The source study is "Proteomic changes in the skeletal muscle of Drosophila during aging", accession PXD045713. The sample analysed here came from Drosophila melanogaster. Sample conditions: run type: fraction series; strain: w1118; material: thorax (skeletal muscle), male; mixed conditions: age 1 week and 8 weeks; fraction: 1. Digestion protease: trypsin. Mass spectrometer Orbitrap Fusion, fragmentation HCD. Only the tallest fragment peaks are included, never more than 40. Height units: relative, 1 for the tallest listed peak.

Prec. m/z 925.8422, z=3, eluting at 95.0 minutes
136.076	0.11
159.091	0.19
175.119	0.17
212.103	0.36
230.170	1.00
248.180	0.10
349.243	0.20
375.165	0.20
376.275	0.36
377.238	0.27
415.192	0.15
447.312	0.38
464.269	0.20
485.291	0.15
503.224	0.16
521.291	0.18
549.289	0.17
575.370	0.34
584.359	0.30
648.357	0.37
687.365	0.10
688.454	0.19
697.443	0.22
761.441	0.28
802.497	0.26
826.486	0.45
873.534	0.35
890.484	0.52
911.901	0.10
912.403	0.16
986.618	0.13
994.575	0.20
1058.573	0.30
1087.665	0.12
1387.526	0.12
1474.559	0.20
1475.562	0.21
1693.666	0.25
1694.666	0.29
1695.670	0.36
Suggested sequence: (tmt)-M(ox)TAVIEPAPNYQQTLANLQAK(tmt)
Assignment confidence: 99%
Modified residues: a TMT 6/10/11-plex tag on the N-terminus, oxidation on M1 and a TMT 6/10/11-plex tag on K21
Molecular formula: C117[13C]8H205N29[15N]2O37S
Precursor mass error: +0.2 ppm
Matched intensity: 70%
Cleavages seen: 13 of 20
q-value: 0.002
Protein match: RE09889p (hoe1, Q8IGX6)
Organism: Drosophila melanogaster
Neutral mass: 2774.505 Da
Order taken from the database: M1-A3, P7-A8, P9-Q13
Fragment matches:
mz,ion
230.170,intact tag
890.484,b6
826.486,b6-CH4SO
447.312,y2
648.357,b4
212.103,internal PN
376.275,y1
873.534,y6
575.370,y3
584.359,b4-CH4SO
1058.573,b8
761.441,b5
802.497,y5
697.443,b5-CH4SO
375.165,internal PNY
994.575,b8-CH4SO
688.454,y4
521.291,a3
549.289,b3
503.224,internal PNYQ
485.291,b3-CH4SO
986.618,y7
1087.665,y8
136.076,immonium Y